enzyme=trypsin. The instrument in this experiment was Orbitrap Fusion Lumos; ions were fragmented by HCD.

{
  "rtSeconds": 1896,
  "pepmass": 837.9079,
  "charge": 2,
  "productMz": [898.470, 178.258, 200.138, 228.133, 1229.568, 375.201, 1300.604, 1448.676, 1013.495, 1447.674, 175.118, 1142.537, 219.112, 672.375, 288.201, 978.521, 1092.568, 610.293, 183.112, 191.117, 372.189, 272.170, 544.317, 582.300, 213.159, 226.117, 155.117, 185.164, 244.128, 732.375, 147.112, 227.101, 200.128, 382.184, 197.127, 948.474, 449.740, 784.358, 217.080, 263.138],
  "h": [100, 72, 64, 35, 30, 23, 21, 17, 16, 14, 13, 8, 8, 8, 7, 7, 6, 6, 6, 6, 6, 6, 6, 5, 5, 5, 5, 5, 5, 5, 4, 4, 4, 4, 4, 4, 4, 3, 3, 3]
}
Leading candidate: NIFASEDPEQNAALR
Confidence: 0.99
Other possibilities: n/a
Mods: none
Mass error: +0.2 ppm
Explained intensity: 69%
Cleavages seen: 10 of 14
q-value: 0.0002
Peak assignments: {"y1": 175.118, "FA-CO internal": 191.117, "a2": 200.138, "SE internal": 217.080, "FA internal": 219.112, "PE internal": 227.101, "b2": 228.133, "y2": 288.201, "b3": 375.201, "y8++": 449.740, "y5": 544.317, "y6": 672.375, "y8": 898.470, "y9": 1013.495, "y10": 1142.537, "y11": 1229.568, "y12": 1300.604, "y13": 1447.674, "y13 isotope": 1448.676}